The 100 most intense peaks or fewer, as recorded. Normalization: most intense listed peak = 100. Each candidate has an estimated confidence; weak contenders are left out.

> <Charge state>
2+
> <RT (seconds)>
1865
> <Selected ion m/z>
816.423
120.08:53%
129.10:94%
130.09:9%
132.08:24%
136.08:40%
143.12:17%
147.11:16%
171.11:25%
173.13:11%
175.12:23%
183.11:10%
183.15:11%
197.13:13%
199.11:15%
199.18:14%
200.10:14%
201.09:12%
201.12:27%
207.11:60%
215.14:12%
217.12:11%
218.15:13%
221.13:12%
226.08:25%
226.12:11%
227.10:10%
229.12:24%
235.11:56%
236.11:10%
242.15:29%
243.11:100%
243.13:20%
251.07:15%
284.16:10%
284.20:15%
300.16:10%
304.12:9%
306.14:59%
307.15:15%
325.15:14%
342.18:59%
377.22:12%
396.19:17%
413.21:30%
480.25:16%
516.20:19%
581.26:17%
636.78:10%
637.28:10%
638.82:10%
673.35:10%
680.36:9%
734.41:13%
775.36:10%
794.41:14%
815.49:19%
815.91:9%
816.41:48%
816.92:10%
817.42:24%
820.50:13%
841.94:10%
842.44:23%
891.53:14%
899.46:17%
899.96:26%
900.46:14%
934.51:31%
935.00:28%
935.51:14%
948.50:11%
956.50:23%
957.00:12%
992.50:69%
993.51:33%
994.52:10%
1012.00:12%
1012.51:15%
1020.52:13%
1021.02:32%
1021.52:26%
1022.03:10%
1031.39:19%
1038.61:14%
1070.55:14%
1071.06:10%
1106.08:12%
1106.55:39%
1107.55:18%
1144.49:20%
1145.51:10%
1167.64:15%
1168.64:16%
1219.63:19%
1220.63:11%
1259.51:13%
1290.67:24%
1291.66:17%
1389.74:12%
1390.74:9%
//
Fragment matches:
m/z 243.11: b2
m/z 129.10: y1-H2O
m/z 992.50: y9
m/z 342.18: b3
m/z 120.08: immonium F
m/z 1106.55: y10
m/z 993.51: y9 isotope
m/z 413.21: b4
m/z 201.12: y2-NH3
m/z 226.08: b2-NH3
m/z 1290.67: y12
m/z 1219.63: y11
m/z 1107.55: y10 isotope
m/z 396.19: b4-NH3
m/z 147.11: y1
m/z 480.25: y4
m/z 284.20: VAL internal
m/z 325.15: b3-NH3
m/z 794.41: y7
m/z 218.15: y2
m/z 1389.74: y13
m/z 1220.63: y11 isotope
m/z 994.52: y9 2nd isotope
m/z 680.36: y6
m/z 1390.74: y13 isotope
m/z 130.09: y1-NH3
Assignment: NQVALNPTNTVFDAK (99%)
Modified residues: none
Elemental formula: C71H114N20O24
Monoisotopic mass: 1630.8315 Da
Explained intensity: 36%
Cleavages seen: 10 of 14
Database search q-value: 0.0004
Precursor neutral mass: 1630.831 Da
Order taken from the database: N1-Q2, P7-T8, T10-V11, F12-D13

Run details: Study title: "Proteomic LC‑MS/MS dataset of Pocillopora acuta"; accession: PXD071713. The sample originates from Pocillopora acuta. Experimental condition: material: whole larvae (pool of 10); time: planula larva. Digestion: trypsin. The peptide ions were fragmented by HCD; the mass spectrometer was Q Exactive HF.